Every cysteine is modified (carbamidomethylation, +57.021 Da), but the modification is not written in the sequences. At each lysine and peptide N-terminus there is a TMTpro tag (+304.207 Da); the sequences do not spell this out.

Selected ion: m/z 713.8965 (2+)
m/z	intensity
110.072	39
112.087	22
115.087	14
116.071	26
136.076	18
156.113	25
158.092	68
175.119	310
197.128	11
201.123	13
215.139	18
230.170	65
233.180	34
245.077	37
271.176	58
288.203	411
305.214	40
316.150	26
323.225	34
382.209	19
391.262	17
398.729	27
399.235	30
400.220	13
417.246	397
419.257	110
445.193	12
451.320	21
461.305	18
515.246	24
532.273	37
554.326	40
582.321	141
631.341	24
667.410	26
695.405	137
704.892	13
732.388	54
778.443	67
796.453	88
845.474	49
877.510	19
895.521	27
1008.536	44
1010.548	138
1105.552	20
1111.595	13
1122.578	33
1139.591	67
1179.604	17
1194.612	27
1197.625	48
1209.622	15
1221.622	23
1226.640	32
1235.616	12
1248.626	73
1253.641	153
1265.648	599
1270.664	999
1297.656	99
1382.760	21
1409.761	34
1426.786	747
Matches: {"NYITVDELR": 0.99}
Elemental formula: C57[13C]7H104N14[15N]2O20 | Calculated monoisotopic mass: 1425.7788 Da | Precursor mass error: -0.3 ppm | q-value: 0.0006 | Taxon: Python bivittatus | Precursor neutral mass: 1425.778 Da | Order not fixed by the main ion series: none
Explained peaks: 175.119 is y1, 288.203 is y2, 417.246 is y3, 532.273 is y4, 631.341 is y5, 732.388 is y6, 845.474 is y7, 1008.536 is y8, 419.257 is b1, 582.321 is b2, 695.405 is b3, 796.453 is b4, 895.521 is b5, 1010.548 is b6, 1139.591 is b7, 158.092 is y1-NH3, 271.176 is y2-NH3, 399.235 is y3-H2O, 400.220 is y3-NH3, 515.246 is y4-NH3, 778.443 is b4-H2O, 877.510 is b5-H2O, 391.262 is a1, 554.326 is a2, 667.410 is a3, 1111.595 is a7, 704.892 is precursor-H2O²⁺, 1426.786 is precursor, 197.128 is int IT-H2O, 201.123 is int TV, 215.139 is int IT, 245.077 is int DE, 316.150 is int TVD, 445.193 is int TVDE, 112.087 is immonium R-NH3, 136.076 is immonium Y, 305.214 is tag ion

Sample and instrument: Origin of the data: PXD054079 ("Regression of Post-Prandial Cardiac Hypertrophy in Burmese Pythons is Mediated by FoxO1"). Sampled organism(s): Python bivittatus. Conditions of this sample: material: heart ventricle tissue; mixed: pooled feeding timepoints (TMT multiplex). Protease for the digest: trypsin. The mass spectrometer was Q Exactive HF-X. The software merged each recognised isotope cluster into one peak at charge 1.